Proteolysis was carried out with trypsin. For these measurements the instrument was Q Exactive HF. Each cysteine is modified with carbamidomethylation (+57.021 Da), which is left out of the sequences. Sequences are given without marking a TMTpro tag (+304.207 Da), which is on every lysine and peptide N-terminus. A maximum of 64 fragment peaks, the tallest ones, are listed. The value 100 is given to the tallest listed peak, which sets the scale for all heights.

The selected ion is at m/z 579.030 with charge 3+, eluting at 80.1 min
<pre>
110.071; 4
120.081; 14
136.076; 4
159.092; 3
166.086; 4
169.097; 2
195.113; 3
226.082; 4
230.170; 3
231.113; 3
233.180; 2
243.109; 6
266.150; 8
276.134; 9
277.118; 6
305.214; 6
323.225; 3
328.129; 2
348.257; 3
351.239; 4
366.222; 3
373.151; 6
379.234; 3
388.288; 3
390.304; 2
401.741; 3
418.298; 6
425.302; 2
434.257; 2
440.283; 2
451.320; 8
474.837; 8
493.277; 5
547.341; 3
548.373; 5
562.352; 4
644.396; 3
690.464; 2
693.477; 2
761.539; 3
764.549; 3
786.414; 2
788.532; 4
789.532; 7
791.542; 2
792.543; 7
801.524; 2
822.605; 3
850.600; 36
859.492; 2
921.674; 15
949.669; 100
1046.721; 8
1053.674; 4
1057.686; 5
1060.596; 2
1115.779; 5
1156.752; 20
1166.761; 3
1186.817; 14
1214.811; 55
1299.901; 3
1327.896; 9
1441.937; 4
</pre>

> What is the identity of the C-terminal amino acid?
Phenylalanine (F).

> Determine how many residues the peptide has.
Length: 10 residues.

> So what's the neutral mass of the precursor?
The neutral mass is 1734.068 Da, from (m/z − 1.00728) × 3.

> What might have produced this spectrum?
LKVPPAINQF
Conf.: 0.99
Alternatives: none

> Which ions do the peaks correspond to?
Imm-F 120.081 | y1 166.086 | internal-PA 169.097 | internal-PP 195.113 | internal-NQ 243.109 | internal-PPA 266.150 | y2-H2O 276.134 | y2-NH3 277.118 | tag ion 305.214 | internal-PPAI 379.234 | a1 390.304 | b1 418.298 | internal-PPAIN 493.277 | y7 786.414 | a2 822.605 | b2 850.600 | a3 921.674 | b3 949.669 | b4 1046.721 | a6 1186.817 | b6 1214.811 | a7 1299.901 | b7 1327.896 | b8 1441.937

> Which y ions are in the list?
y1 and y7.

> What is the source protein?
Large ribosomal subunit protein eL8 (Rpl7a, P62425), residues 74 to 83; the same sequence is also encoded elsewhere (other genes: 11).

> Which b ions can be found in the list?
b1, b2, b3, b4, b6, b7 and b8.

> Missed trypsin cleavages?
The count is 1, after K2.